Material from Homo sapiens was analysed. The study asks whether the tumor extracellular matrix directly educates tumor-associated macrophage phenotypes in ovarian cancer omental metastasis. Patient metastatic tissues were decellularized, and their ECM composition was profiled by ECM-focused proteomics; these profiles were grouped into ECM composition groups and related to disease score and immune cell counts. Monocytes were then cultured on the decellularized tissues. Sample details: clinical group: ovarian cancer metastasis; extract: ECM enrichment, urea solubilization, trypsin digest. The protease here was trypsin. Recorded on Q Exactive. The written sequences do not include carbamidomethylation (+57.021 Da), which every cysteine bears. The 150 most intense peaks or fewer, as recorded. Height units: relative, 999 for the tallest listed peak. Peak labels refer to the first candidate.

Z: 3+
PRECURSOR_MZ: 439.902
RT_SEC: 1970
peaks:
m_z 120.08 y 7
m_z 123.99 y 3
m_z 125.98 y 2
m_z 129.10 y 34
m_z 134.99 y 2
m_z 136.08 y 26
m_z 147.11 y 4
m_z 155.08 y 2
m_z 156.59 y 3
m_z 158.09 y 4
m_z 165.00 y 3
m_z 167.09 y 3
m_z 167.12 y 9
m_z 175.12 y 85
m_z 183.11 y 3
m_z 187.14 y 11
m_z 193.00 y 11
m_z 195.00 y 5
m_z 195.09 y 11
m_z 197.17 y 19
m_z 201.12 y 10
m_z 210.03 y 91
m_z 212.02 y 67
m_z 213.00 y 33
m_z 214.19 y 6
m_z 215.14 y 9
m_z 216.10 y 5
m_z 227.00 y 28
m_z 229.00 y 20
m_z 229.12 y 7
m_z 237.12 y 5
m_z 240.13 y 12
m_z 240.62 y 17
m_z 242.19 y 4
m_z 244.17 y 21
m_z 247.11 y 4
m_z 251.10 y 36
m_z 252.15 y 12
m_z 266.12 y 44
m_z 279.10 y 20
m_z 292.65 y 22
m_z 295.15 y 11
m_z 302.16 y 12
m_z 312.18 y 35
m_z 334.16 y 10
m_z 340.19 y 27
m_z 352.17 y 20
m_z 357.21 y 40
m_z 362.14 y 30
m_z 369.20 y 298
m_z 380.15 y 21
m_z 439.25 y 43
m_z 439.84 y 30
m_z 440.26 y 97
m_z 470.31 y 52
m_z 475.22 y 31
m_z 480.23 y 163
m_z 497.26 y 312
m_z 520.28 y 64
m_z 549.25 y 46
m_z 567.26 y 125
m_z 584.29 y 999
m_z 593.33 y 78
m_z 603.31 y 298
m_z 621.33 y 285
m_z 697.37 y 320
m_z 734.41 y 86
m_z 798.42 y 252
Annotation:
* 175.12 = y1
* 312.18 = y2
* 156.59 = y2++
* 369.20 = y3
* 497.26 = y4
* 584.29 = y5
* 292.65 = y5++
* 697.37 = y6
* 798.42 = y7
* 242.19 = b2
* 357.21 = b3
* 520.28 = b4
* 621.33 = b5
* 734.41 = b6
* 158.09 = y1-NH3
* 295.15 = y2-NH3
* 352.17 = y3-NH3
* 480.23 = y4-NH3
* 240.62 = y4-NH3++
* 567.26 = y5-NH3
* 340.19 = b3-NH3
* 603.31 = b5-H2O
* 302.16 = b5-H2O++
* 214.19 = a2
* 593.33 = a5
* 167.09 = int. GH-CO
* 183.11 = int. LS-H2O
* 187.14 = int. TL-CO
* 195.09 = int. GH
* 201.12 = int. LS
* 215.14 = int. TL
* 216.10 = int. SQ
* 229.12 = int. LN[+0.9840]
* 251.10 = int. N[+0.9840]Y-CO
* 279.10 = int. N[+0.9840]Y
* 362.14 = int. N[+0.9840]YT-H2O
* 380.15 = int. N[+0.9840]YT
* 136.08 = Imm-Y
Rank 1: KLN[+0.9840]YTLSQGHR [95%]
Mods: deamidation on N3
Elemental formula: C57H92N18O18
Theoretical neutral mass: 1316.6837 Da
Share of listed intensity explained: 83%
Bonds covered: 9 of 10
Source protein: Aminopeptidase N (ANPEP, P15144)
Position in protein: 126-136
Organism: Homo sapiens
Stretches of unproven order: K1-L2